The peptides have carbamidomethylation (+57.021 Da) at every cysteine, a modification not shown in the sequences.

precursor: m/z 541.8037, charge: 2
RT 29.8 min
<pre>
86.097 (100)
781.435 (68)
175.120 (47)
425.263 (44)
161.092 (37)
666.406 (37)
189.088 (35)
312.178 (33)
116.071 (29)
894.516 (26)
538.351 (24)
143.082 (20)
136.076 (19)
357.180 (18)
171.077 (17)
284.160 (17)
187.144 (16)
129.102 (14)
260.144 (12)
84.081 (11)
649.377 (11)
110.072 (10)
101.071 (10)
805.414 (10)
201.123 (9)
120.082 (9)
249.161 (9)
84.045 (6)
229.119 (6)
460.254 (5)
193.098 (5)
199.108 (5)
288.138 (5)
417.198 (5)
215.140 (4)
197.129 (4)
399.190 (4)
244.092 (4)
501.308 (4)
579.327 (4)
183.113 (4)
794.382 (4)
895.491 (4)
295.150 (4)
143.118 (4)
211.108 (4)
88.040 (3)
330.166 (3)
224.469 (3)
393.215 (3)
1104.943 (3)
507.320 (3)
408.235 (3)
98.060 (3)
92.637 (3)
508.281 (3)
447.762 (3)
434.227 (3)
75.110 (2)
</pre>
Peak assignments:
175.120	y1
312.178	y2
425.263	y3
538.351	y4
666.406	y5
781.435	y6
894.516	y7
447.762	y7²⁺
189.088	b2
417.198	b4
295.150	y2-NH3
408.235	y3-NH3
649.377	y5-NH3
171.077	b2-H2O
284.160	b3-H2O
399.190	b4-H2O
161.092	a2
187.144	internal TL-CO
197.129	internal TL-H2O
201.123	internal LD-CO
215.140	internal TL
229.119	internal LD
244.092	internal DQ
330.166	internal TLD
357.180	internal LDQ
84.045	Imm-Q-NH3
86.097	Imm-L/I
88.040	Imm-D
101.071	Imm-Q
110.072	Imm-H
Candidate: STLDQILHR (0.99)
Modifications: none; Elemental formula: C46H79N15O15; Calculated mass: 1081.5880 Da; Mass error: +4.5 ppm; Cleavages seen: 7 of 8; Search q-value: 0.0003; Precursor neutral mass: 1081.593 Da; Order taken from the database: S1-T2

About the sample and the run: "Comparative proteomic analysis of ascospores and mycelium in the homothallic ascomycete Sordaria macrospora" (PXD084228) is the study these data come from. The sample was obtained from Sordaria macrospora. The digestion used trypsin. Acquisition: HCD on Q Exactive HF.